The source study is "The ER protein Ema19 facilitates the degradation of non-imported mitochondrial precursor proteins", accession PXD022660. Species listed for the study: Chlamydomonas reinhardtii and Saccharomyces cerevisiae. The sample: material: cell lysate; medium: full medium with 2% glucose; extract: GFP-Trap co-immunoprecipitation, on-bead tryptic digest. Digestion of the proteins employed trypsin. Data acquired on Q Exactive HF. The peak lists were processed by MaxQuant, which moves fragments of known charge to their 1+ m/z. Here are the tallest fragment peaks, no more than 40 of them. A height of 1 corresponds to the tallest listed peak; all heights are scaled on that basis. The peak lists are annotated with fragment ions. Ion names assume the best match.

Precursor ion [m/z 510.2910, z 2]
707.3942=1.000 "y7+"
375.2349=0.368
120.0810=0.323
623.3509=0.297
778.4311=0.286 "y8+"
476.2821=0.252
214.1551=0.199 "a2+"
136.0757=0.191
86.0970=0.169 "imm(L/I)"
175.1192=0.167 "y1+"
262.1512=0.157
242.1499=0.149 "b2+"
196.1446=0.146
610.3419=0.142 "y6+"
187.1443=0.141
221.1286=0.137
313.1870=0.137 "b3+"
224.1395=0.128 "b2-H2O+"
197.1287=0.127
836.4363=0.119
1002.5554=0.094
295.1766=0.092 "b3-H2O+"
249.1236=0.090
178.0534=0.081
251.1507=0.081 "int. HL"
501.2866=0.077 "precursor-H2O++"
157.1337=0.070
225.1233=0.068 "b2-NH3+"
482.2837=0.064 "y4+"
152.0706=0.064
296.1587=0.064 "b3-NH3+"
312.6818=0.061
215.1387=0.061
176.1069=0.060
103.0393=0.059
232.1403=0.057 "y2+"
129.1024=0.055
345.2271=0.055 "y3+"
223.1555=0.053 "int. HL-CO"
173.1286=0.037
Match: QLAPGAHLGR [0.99]
Explained intensity: 50%
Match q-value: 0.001
Measured neutral mass: 1018.567 Da